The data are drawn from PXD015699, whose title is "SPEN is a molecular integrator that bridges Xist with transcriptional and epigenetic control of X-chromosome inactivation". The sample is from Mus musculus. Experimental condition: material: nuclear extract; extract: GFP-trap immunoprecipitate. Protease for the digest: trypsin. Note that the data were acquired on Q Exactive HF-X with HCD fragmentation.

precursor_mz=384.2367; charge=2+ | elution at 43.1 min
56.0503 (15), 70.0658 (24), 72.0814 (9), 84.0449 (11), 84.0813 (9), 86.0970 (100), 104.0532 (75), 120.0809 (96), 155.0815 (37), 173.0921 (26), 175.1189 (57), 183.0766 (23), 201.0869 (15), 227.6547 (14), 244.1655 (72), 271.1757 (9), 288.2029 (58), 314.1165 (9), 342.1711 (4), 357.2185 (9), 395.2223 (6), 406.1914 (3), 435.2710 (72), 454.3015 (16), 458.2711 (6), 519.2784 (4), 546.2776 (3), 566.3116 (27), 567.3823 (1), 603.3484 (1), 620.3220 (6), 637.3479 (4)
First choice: EALPIPK
P(correct): 75%
Alternatives: none of these (confidence 25%)
Measured neutral mass: 766.459 Da
Explained peaks: 70.0658 is imm P, 84.0449 is imm E-18, 84.0813 is imm K-17, 86.0970 is imm L/I, 173.0921 is a2, 183.0766 is b2-18, 201.0869 is b2, 227.6547 is y4^2, 244.1655 is y2, 454.3015 is y4, 567.3823 is y5, 603.3484 is b6-18